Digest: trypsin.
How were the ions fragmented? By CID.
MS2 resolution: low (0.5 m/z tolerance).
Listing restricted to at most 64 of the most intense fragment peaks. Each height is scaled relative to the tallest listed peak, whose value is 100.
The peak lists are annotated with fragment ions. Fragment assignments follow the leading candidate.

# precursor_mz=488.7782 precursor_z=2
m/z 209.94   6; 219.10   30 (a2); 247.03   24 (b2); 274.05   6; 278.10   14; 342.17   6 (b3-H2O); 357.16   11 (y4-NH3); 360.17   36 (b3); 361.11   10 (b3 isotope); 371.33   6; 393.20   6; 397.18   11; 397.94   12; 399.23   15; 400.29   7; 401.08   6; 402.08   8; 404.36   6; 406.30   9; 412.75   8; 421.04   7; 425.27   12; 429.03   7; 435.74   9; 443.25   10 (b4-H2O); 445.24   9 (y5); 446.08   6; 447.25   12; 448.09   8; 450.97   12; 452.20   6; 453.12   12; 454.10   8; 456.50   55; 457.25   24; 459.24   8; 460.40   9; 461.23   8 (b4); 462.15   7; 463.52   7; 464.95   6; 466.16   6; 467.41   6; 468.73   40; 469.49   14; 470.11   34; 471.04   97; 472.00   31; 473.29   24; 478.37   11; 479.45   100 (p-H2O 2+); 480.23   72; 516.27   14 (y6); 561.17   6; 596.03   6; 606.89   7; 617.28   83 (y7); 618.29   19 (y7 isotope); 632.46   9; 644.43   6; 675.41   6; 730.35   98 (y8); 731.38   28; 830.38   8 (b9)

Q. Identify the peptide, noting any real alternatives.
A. M[+15.9949]VITAAGAVK
Reliability: confident

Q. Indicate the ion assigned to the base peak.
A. Ion p-H2O 2+ is the peak at m/z 479.45: the whole peptide after loss of water.

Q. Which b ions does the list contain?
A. b2, b3, b4 and b9.

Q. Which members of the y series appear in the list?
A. y5, y6, y7 and y8.

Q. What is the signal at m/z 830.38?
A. The peak at m/z 830.38 is assigned to b9, which represents the first 9 residues (MVITAAGAV), charge 1+.